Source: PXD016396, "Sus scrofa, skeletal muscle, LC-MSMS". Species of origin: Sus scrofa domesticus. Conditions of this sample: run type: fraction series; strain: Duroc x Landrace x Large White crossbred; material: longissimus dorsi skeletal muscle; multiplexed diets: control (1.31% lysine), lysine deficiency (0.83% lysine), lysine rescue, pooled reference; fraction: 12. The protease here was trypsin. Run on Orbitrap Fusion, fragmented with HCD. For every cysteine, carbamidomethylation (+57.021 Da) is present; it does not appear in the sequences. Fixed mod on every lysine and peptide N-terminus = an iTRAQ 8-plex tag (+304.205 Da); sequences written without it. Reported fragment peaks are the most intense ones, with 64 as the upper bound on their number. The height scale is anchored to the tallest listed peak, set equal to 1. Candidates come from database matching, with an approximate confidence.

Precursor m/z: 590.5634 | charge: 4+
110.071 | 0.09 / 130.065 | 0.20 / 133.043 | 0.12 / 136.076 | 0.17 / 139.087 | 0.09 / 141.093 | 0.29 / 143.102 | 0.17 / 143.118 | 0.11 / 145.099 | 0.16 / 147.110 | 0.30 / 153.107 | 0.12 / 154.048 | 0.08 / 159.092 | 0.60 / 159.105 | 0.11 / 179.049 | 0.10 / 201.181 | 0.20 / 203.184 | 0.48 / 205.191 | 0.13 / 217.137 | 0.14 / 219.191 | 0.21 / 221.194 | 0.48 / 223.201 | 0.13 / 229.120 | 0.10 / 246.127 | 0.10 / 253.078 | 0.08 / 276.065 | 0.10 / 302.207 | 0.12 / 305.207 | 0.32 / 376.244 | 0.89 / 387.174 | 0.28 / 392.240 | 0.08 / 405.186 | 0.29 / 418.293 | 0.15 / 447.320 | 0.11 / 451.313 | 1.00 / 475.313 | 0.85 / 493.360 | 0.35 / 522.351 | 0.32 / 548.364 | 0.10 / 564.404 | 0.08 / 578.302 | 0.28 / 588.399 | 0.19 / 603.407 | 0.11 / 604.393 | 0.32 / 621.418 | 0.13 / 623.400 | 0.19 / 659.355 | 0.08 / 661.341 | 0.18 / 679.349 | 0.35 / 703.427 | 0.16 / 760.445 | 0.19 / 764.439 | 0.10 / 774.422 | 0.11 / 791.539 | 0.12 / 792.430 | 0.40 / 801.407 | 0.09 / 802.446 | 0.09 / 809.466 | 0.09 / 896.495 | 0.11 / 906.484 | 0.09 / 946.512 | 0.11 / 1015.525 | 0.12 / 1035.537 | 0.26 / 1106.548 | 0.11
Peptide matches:
1) AVLDGADCIMLSGETAK, 99%
Modifications: only the fixed ones
Calculated monoisotopic mass: 2358.2384 Da
Bond coverage: 12 of 16
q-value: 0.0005
Protein match: Pyruvate kinase (PKM, A0A0B8S031)
Ions assigned:
- y1, 451.313
- y2, 522.351
- y3, 623.400
- y5, 809.466
- y6, 896.495
- b1, 376.244
- b2, 475.313
- b3, 588.399
- b4, 703.427
- b5, 760.445
- b7, 946.512
- b8, 1106.548
- y5-NH3, 792.430
- a2, 447.320
- imm C(cam), 133.043